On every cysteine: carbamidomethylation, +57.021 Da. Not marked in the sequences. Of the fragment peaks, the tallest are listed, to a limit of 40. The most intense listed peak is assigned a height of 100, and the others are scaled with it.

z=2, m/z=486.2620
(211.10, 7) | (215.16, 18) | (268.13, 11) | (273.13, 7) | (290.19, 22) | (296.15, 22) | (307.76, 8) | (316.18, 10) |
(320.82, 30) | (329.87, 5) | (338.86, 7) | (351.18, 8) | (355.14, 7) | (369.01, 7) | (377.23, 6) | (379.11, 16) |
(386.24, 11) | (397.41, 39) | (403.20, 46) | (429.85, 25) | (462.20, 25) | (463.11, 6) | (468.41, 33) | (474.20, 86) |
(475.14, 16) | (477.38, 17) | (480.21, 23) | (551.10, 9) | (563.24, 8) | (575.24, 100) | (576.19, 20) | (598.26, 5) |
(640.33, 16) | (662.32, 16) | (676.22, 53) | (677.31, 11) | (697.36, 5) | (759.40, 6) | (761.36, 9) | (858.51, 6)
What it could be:
1) [Gln->pyro-Glu]-QALTTALDR (confident)
Modifications: cyclisation to pyroglutamate on the N-terminus; Formula: C41H70N12O15; Calculated monoisotopic mass: 970.5084 Da; Mass error: +1.1 ppm; Share of listed intensity explained: 65%; From protein: Oligopeptide-binding protein AppA (appA, P42061); Taxon: Bacillus subtilis
Ions assigned: 290.19 y2 +DR | 403.20 y3 +L | 474.20 y4 +A | 575.24 y5 +T | 676.22 y6 +T | 338.86 y6++ | 296.15 b3 +[Gln->pyro-Glu]-QAL | 397.41 b4 +T | 273.13 y2-NH3 | 379.11 b4-H2O | 480.21 b5-H2O | 268.13 a3 | 386.24 y3-NH3 or y7-H2O++ | 477.38 prec-H2O++ | 475.14 y4 isotope | 576.19 y5 isotope | 677.31 y6 isotope

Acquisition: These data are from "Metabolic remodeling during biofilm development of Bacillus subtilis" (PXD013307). organism=Bacillus subtilis subsp. subtilis NCIB 3610 = ATCC 6051 = DSM 10. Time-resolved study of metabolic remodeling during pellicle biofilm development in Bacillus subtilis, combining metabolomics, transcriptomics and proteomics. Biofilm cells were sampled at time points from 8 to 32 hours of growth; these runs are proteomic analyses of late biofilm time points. Sample conditions: strain: NCIB 3610; material: pellicle biofilm cells; time: 28 h. Proteins were subjected to digestion with trypsin. These are HCD spectra. Fragment tolerance: 0.5 m/z.